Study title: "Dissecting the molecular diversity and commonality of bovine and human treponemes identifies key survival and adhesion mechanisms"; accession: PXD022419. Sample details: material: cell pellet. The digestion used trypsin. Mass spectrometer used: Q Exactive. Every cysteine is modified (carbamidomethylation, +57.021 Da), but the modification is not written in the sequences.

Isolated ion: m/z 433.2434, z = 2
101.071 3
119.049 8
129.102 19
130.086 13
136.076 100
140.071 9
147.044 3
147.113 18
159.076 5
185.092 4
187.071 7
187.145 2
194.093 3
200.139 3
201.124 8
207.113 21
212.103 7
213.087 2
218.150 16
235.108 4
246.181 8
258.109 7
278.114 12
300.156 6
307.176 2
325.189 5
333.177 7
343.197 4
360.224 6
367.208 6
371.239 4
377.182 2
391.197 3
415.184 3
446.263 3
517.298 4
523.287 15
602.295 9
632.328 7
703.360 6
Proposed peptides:
1) QTIYNVK: 99%
Precursor mass error: +2.0 ppm
Share of listed intensity explained: 61%
Backbone bonds with an ion: 4 of 6
Observed mass: 864.472 Da
Stretches of unproven order: Q1-I3
Ion assignments:
101.071 3 a1+
119.049 8 none
129.102 19 y1-H2O+
130.086 13 y1-NH3+
136.076 100 immonium Y
140.071 9 none
147.044 3 none
147.113 18 y1+
159.076 5 none
185.092 4 none
187.071 7 none
187.145 2 none
194.093 3 none
200.139 3 none
201.124 8 none
207.113 21 none
212.103 7 b2-H2O+
213.087 2 b2-NH3+
218.150 16 none
235.108 4 none
246.181 8 y2+
258.109 7 none
278.114 12 internal-YN
300.156 6 none
307.176 2 none
325.189 5 b3-H2O+
333.177 7 none
343.197 4 b3+
360.224 6 y3+
367.208 6 none
371.239 4 none
377.182 2 internal-YNV
391.197 3 internal-IYN
415.184 3 none
446.263 3 none
517.298 4 none
523.287 15 y4+
602.295 9 b5-H2O+
632.328 7 none
703.360 6 none
Another precursor seems to contribute: YADALDAK (2+, m/z 433.72): y2+ 218.150, b2+ 235.108, y3+ 333.177, y4+ 446.263, y5+ 517.298, y6+ 632.328, y7+ 703.360